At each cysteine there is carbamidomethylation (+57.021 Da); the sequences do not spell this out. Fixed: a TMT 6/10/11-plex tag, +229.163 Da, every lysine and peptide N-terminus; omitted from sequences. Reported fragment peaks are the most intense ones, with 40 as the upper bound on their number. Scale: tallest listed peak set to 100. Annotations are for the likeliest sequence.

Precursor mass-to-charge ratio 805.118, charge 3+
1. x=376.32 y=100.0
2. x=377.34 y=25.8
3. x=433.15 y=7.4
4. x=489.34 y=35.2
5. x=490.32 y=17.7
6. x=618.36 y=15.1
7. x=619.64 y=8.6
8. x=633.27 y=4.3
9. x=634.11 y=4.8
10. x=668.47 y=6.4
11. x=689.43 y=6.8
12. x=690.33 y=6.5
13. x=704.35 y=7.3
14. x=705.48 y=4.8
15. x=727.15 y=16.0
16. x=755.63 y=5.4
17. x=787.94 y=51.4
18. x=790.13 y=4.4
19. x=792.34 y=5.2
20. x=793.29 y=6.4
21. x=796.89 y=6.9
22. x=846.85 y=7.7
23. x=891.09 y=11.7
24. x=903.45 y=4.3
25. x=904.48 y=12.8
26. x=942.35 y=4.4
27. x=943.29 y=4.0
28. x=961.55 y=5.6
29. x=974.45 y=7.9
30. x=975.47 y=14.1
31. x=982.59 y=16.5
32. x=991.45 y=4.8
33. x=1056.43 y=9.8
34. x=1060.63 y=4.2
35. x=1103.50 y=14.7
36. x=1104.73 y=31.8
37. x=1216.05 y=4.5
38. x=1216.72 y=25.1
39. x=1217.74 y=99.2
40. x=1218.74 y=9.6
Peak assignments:
433.15: y3 +EER
633.27: y5 +TV
704.35: y6 +A
904.48: y8 +SI
961.55: y9 +G
1060.63: y10 +V
793.29: y15++
1056.43: b8
727.15: b12++
755.63: b13++ +G
891.09: b16++ +SIA
668.47: b11-H2O++
790.13: b14-H2O++
Rank 1: VDLASLLDPSLVGSIATVEER
Est. probability: 0.90
Modified residues: only the fixed ones
Formula: C103[13C]4H182N25[15N]O36
Explained intensity: 16%
Cleavages seen: 8 of 20
Precursor neutral mass: 2412.332 Da

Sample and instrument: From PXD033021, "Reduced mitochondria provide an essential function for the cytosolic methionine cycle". In terms of species, the sample is from Paratrimastix pyriformis. Conditions of this sample: material: cells; tmt channels: differential centrifugation subcellular fractions (LOPIT). The peptides come from proteins digested with trypsin. Fragment spectra were generated by CID and measured on Orbitrap Fusion. Expect fragment mass errors of up to 0.5 m/z.